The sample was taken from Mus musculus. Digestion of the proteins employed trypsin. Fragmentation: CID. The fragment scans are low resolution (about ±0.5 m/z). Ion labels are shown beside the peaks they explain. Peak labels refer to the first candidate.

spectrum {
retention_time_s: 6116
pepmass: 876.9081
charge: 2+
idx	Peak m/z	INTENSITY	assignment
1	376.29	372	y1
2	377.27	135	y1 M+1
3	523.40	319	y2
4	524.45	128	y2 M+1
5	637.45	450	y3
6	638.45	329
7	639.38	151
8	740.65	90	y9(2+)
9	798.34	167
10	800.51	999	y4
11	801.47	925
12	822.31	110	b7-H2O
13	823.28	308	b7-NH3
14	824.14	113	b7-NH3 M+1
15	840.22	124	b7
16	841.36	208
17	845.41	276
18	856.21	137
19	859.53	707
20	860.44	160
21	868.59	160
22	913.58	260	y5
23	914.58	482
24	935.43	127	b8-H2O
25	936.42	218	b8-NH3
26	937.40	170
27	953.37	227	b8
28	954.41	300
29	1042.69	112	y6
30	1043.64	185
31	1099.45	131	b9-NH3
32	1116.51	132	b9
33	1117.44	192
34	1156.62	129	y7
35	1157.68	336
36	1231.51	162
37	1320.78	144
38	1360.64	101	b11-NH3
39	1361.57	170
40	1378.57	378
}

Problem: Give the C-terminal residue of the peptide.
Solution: K (lysine).

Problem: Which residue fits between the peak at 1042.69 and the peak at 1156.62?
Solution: Peak-to-peak difference 113.93; matches asparagine (N), residue mass 114.04.

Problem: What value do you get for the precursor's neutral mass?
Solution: The calculation (m/z − 1.00728) × 2 returns 1751.802 Da.

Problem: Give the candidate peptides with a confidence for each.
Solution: SADC[Carbamidomethyl]YNEIYNFK[TMT6plex]
Estimated probability: 99%
Alternative assignments: none

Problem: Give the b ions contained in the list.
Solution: b7, b8 and b9.

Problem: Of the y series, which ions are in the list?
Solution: y1, y2, y3, y4, y5, y6, y7 and y9.

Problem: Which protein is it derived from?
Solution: Transmembrane protein 87A (Tmem87a, Q8BXN9), residues 86 to 97.